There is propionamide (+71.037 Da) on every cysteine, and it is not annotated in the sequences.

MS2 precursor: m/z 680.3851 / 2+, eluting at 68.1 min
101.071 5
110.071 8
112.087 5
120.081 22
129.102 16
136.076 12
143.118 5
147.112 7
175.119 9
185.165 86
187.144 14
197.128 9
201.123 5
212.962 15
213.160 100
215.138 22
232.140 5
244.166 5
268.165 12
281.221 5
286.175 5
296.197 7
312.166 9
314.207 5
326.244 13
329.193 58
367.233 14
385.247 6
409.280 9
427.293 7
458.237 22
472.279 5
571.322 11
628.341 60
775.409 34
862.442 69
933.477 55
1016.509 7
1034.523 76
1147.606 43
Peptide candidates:
1. LVITASFGIEPGR: 99%
Elemental formula: C62H102N16O18 | Theoretical neutral mass: 1358.7558 Da | Intensity explained: 88% | Backbone bonds with an ion: 11 of 12 | Protein: Acyl-CoA synthetase short-chain family member 3, mitochondrial (ACSS3, A7MB45) | Organism: Bos taurus | Order taken from the database: L1-V2
Explained peaks: 213.160 is b2; 185.165 is a2; 1034.523 is y10; 862.442 is y8; 628.341 is y6; 329.193 is y3; 933.477 is y9; 1147.606 is y11; 775.409 is y7; 120.081 is immonium F; 458.237 is y4; 215.138 is internal IT; 187.144 is internal IT-28; 326.244 is b3; 268.165 is internal ITA-18; 571.322 is y5; 312.166 is y3-17; 175.119 is y1; 197.128 is internal IT-18; 409.280 is b4-18; 1016.509 is y10-18; 427.293 is b4; 296.197 is internal VIT-18; 385.247 is internal VITA; 286.175 is internal ITA; 314.207 is internal VIT; 232.140 is y2; 112.087 is immonium R-17

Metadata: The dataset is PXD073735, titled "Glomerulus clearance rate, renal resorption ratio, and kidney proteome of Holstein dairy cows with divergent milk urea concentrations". Species sampled: Bos taurus. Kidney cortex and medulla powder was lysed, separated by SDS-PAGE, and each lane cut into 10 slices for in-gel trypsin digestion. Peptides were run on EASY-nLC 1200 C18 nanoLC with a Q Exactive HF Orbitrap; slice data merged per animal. The sample: strain: German Holstein; material: kidney cortex and medulla; medium: total mixed ration, 15% crude protein. The sample was digested using trypsin. The experiment used Q Exactive HF as its mass spectrometer.